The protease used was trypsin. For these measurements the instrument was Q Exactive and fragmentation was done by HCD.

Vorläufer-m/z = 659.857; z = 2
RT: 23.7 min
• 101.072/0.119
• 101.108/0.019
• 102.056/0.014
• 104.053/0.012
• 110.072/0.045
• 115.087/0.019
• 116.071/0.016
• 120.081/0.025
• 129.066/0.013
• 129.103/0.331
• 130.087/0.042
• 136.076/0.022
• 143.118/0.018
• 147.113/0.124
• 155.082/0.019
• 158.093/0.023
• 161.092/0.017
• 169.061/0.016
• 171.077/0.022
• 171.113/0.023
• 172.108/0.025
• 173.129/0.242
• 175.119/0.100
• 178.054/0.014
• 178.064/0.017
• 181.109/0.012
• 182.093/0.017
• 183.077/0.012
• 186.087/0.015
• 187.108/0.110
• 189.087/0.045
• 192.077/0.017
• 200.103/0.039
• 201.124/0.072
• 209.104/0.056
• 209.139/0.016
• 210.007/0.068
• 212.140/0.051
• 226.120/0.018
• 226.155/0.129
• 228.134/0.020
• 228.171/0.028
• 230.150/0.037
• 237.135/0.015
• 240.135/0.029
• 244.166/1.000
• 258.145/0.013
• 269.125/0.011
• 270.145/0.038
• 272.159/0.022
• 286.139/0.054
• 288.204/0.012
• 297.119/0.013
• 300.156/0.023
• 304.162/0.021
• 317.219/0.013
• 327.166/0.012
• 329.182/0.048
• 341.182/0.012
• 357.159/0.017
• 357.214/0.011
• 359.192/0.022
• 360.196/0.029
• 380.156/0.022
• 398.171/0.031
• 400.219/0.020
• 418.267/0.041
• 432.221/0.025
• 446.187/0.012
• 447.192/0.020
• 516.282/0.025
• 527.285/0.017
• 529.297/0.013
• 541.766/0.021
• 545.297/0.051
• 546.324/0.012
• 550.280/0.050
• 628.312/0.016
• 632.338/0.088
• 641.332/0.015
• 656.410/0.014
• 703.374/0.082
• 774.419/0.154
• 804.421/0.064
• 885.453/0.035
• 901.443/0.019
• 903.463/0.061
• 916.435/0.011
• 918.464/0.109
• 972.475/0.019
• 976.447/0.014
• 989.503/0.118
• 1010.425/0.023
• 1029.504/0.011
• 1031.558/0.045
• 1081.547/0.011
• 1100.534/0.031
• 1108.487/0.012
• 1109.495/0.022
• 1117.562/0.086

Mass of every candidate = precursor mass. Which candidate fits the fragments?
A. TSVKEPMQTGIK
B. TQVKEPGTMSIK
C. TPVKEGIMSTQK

A fits best. Per candidate, the matched b and y ions number 11 for A, 4 for B and 1 for C.

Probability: 99%
Identified fragments:
m/z 147.113: y(1)
m/z 317.219: y(3)
m/z 418.267: y(4)
m/z 546.324: y(5)
m/z 774.419: y(7)
m/z 903.463: y(8)
m/z 1031.558: y(9)
m/z 516.282: y(9)^2+
m/z 189.087: b(2)
m/z 545.297: b(5)
m/z 901.443: b(8)
m/z 129.103: y(1)-H2O
m/z 130.087: y(1)-NH3
m/z 529.297: y(5)-NH3
m/z 885.453: y(8)-H2O
m/z 171.077: b(2)-H2O
m/z 270.145: b(3)-H2O
m/z 527.285: b(5)-H2O
m/z 161.092: a(2)
m/z 101.072: imm(Q)
m/z 101.108: imm(K)
m/z 102.056: imm(E)
m/z 104.053: imm(M)